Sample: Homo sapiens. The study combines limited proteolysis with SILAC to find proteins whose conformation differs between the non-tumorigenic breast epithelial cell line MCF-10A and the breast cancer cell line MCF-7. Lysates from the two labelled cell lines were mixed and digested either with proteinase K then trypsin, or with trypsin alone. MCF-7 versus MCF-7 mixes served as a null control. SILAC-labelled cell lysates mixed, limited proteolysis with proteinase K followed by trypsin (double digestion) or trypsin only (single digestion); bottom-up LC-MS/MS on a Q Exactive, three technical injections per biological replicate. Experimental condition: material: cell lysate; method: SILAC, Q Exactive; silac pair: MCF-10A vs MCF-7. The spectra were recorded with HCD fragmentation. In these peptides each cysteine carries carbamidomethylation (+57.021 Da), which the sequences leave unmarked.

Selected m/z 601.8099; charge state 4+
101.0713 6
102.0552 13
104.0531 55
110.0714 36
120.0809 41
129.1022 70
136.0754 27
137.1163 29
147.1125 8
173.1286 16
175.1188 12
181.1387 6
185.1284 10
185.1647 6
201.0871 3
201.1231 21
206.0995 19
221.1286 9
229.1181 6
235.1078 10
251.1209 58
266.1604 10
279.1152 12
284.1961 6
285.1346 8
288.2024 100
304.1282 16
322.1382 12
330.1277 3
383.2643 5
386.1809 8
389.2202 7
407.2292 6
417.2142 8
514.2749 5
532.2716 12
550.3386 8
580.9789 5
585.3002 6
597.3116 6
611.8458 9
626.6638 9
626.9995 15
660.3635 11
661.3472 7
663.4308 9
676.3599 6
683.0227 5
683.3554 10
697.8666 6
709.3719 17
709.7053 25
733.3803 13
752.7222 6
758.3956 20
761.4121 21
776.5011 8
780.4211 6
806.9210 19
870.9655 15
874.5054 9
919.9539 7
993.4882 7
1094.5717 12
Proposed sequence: MFTFHKFAGDKGYLTKEDLR
Assignment confidence: high
Mods: none
Theoretical neutral mass: 2403.2045 Da
Error: +2.5 ppm
Protein's organism: Homo sapiens
Order not fixed by the main ion series: T3-F4, G9-D10, G12-Y13, E17-D18
Peak annotations:
288.2024	y(2)
251.1209	a(2)
104.0531	imm(M)
120.0809	imm(F)
110.0714	imm(H)
136.0754	imm(Y)
709.7053	y(18)(3+)+i
201.1231	int DL-28
761.4121	y(6)
758.3956	y(19)(3+)
806.9210	y(14)(2+)
709.3719	y(18)(3+)
626.9995	y(16)(3+)+i
870.9655	y(15)(2+)
733.3803	y(13)(2+)
102.0552	imm(E)
175.1188	y(1)
532.2716	y(4)
1094.5717	y(9)
279.1152	b(2)
660.3635	y(5)
266.1604	int HK
611.8458	y(10)(2+)
626.6638	y(16)(3+)
874.5054	y(7)
285.1346	int FH
386.1809	int TFH
697.8666	y(12)(2+)
597.3116	p-18(4+)
229.1181	int DL
514.2749	int TFHK
580.9789	y(15)(3+)